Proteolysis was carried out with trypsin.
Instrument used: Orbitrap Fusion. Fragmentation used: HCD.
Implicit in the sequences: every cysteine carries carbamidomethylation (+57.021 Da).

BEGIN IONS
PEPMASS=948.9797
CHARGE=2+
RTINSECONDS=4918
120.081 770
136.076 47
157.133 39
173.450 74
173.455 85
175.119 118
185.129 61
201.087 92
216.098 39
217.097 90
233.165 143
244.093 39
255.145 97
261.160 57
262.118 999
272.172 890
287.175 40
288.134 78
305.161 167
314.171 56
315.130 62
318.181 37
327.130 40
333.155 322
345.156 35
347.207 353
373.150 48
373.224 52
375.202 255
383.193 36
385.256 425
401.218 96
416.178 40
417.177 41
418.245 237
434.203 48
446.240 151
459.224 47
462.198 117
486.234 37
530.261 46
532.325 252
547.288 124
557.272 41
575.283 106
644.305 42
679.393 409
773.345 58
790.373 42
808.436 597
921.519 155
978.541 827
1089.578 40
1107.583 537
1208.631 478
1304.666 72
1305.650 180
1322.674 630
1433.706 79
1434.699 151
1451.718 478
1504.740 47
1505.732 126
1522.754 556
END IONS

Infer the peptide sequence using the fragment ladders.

Precursor m/z = 948.9797, charge = 2+, neutral mass = 1895.945 Da.

From the C-terminus, the y series, with water plus one proton (19.018) as its origin:
y1 175.119: +156.101 = R
y2 272.172: +97.053 = P
y3 385.256: +113.084 = L/I
y4 532.325: +147.069 = F
y5 679.393: +147.068 = F
y6 808.436: +129.043 = E
y7 921.519: +113.083 = L/I
y8 978.541: +57.022 = G
y9 1107.583: +129.042 = E
y10 1208.631: +101.048 = T
y11 1322.674: +114.043 = N
y12 1451.718: +129.044 = E
y13 1522.754: +71.036 = A
Beyond the last y ion, up to the whole peptide (MH+): 374.20 = a gap that this step does not resolve

b series (read from the N-terminus; start 1.007, a proton):
b? 262.118: +261.111 = a gap consistent with F + N
b? 375.202: +113.084 = L/I
b? 446.240: +71.038 = A
b? 575.283: +129.043 = E
b? 790.373: +215.090 = a gap consistent with N + T, or Q + S

The steps fix [261.111 Da]LAENTEGLEFFLPR, where a mass stands for residues that they leave open. Any L could be I.

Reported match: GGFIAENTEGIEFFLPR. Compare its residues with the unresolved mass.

- GGF: calculated 261.111, observed 261.111
Whole peptide: calculated 1895.942 Da, measured 1895.945.

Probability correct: 0.99
Peak labels: imm(F) (120.081) | int(IA-CO) (157.133) | y1 (175.119) | int(IA) (185.129) | int(AE) (201.087) | int(NT) (216.098) | int(FI-CO) (233.165) | int(EN) (244.093) | y2-NH3 (255.145) | int(FI) (261.160) | b3 (262.118) | y2 (272.172) | int(IAE) (314.171) | int(AEN) (315.130) | int(GFI) (318.181) | a4 (347.207) | b4 (375.202) | y3 (385.256) | int(AENT) (416.178) | a5 (418.245) | b5 (446.240) | y4 (532.325) | a6 (547.288) | b6-H2O (557.272) | b6 (575.283) | y5 (679.393) | b8-NH3 (773.345) | b8 (790.373) | y6 (808.436) | y7 (921.519) | y8 (978.541) | y9-H2O (1089.578) | y9 (1107.583) | y10 (1208.631) | y11-H2O (1304.666) | y11-NH3 (1305.650) | y11 (1322.674) | y12-H2O (1433.706) | y12-NH3 (1434.699) | y12 (1451.718) | y13-H2O (1504.740) | y13-NH3 (1505.732) | y13 (1522.754)